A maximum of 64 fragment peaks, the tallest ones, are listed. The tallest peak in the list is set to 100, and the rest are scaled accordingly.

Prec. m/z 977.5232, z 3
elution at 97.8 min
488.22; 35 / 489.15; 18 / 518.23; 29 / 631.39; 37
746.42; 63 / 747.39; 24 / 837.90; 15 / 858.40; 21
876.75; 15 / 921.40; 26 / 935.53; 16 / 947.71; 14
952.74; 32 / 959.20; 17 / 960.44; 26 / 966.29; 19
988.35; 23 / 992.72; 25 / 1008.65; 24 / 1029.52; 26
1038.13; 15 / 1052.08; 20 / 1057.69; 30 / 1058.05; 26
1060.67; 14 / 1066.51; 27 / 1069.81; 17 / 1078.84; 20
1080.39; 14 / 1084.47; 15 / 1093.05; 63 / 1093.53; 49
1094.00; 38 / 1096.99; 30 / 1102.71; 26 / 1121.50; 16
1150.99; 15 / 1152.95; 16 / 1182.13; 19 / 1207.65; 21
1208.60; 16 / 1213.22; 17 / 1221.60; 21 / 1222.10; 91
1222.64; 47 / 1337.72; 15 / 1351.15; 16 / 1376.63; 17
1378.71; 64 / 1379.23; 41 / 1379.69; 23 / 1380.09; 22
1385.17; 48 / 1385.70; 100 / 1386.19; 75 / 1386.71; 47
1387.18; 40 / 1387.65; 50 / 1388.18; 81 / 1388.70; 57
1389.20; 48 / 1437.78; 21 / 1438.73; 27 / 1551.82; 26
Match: [+304.2071]-NVLDC[+57.0215]C[+57.0215]ISLLTESSLK[+304.2071]PTDR[+0.9840]
Conf.: 20%
Runners-up: [+304.2071]-NVLDC[+57.0215]C[+57.0215]ISLLTESSLK[+304.2071]PTDR selected as M+1 (confidence 10%)
Measured neutral mass: 2929.548 Da
Interpreted peaks for the first candidate: 1222.10: b16++; 1378.71: b19++; 746.42: b4; 1093.05: y16++; 631.39: b3; 518.23: b2 or y11+++; 1438.73: y10; 1066.51: b6; 921.40: y5; 1551.82: y11; 747.39: b4 isotope; 1121.50: y7; 876.75: y13++; 1150.99: y17++; 1337.72: y9

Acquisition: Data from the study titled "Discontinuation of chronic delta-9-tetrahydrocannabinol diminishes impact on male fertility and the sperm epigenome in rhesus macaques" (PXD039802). The sample comes from Macaca mulatta. The sample: run type: fraction series; material: seminal fluid; mixed conditions: pre-THC, moderate THC, heavy THC and post-discontinuation samples plus pooled reference. The protein sample was treated with trypsin for digestion. Instrument of acquisition: Orbitrap Fusion. Fragment m/z values are accurate only to about 0.5.